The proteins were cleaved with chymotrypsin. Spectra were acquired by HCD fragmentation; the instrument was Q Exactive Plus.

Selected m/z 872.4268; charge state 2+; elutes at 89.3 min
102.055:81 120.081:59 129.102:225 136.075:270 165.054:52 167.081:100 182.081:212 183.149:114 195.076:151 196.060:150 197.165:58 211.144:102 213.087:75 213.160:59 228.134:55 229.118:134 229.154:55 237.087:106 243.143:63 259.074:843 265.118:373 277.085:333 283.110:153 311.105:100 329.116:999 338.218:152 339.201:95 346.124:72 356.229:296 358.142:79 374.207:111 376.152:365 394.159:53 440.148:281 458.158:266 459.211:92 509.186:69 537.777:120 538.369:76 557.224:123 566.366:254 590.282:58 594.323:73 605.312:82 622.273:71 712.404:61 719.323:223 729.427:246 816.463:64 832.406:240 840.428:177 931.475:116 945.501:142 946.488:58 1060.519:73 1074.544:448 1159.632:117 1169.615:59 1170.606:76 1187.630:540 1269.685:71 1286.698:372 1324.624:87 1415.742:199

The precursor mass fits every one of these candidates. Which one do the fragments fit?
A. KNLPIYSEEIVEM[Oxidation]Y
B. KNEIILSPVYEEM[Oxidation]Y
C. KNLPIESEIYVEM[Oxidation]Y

Pick A, KNLPIYSEEIVEM[Oxidation]Y. Number of matched b and y ions: 16 for A, 6 for B and 11 for C.

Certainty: very strong, 99%
Peak identities:
- 329.116: y2+
- 259.074: internal-EM[Oxidation]-H2O
- 1187.630: b10+
- 1074.544: b9+
- 265.118: y2-CH4SO+
- 1286.698: b11+
- 376.152: internal-VEM[Oxidation]
- 277.085: internal-EM[Oxidation]
- 356.229: b3+
- 440.148: y3-H2O+
- 136.075: immonium Y
- 458.158: y3+
- 566.366: b5+
- 729.427: b6+
- 719.323: internal-PIYSEE
- 182.081: y1+
- 1415.742: b12+
- 840.428: prec-CH4SO++
- 338.218: b3-H2O+
- 945.501: b8+
- 229.118: internal-VE
- 557.224: y4+
- 537.777: b9++
- 1159.632: a10+
- 183.149: internal-LP-CO
- 374.207: internal-PIY
- 211.144: internal-LP
- 311.105: y2-H2O+
- 339.201: b3-NH3+
- 1324.624: y11-CH4SO+
- 102.055: immonium E
- 358.142: internal-VEM[Oxidation]-H2O
- 538.369: a5+
- 1170.606: b10-NH3+
- 594.323: b10++
- 346.124: internal-SEE
- 509.186: internal-YSEE
- 816.463: b7+
- 243.143: b2+
- 712.404: b6-NH3+
- 213.160: internal-IV
- 1169.615: b10-H2O+
- 590.282: internal-PIYSE
- 228.134: internal-NL
- 394.159: y3-CH4SO+